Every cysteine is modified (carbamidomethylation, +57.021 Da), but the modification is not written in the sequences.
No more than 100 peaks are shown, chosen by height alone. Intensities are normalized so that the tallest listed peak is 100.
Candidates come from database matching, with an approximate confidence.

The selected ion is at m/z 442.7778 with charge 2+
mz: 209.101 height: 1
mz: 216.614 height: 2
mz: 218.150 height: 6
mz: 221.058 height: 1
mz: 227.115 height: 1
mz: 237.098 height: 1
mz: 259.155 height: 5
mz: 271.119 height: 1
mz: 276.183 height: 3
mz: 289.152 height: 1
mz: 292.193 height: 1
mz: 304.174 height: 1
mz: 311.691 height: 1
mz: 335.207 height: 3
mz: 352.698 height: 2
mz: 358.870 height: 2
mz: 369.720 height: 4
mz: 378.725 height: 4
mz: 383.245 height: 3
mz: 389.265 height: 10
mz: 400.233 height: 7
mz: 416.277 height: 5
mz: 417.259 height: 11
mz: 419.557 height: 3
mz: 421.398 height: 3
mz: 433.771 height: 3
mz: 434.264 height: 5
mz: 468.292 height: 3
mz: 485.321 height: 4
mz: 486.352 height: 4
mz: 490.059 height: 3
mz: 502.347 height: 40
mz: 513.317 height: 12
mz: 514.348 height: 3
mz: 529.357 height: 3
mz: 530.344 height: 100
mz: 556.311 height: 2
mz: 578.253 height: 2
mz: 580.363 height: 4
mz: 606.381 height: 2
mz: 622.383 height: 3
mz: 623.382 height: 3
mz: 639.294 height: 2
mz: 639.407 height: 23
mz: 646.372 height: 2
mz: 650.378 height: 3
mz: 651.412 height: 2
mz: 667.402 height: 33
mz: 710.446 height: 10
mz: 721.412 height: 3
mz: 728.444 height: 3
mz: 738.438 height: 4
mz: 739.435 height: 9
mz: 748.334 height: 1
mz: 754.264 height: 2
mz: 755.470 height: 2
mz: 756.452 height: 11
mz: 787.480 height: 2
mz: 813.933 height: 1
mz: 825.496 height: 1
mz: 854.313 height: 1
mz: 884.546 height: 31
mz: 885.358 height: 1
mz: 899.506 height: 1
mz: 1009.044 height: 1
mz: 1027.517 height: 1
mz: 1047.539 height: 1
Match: RFILHAK
Reliability: fairly confident
Mods: none
Chemical formula: C42H69N13O8
Precursor mass error: +2.1 ppm
Intensity explained: 75%
Bond coverage: 6 of 6
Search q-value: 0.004
Measured neutral mass: 883.541 Da
Residues the ladder does not order: none
Matched peaks: y2 = 218.150 | y4 = 468.292 | y6 = 728.444 | b2 = 304.174 | b3 = 417.259 | b4 = 530.344 | b5 = 667.402 | b6 = 738.438 | b6^2 = 369.720 | b3-NH3 = 400.233 | b4-NH3 = 513.317 | b5-NH3 = 650.378 | b6-NH3 = 721.412 | a2 = 276.183 | a3 = 389.265 | a4 = 502.347 | a5 = 639.407 | a6 = 710.446 | parent-H2O^2 = 433.771 | parent-NH3^2 = 434.264 | parent = 884.546 | internal HA = 209.101

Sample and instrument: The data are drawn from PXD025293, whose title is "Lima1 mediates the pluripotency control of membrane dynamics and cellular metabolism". Species of origin: Mus musculus. The sample: treatment: proximity-dependent biotinylation of Lima1 interactors; extract: anti-biotin antibody enrichment of biotinylated peptides. Digestion: trypsin. Spectra from timsTOF Pro. Where isotope peaks gave a fragment's charge, it was converted to its singly charged m/z.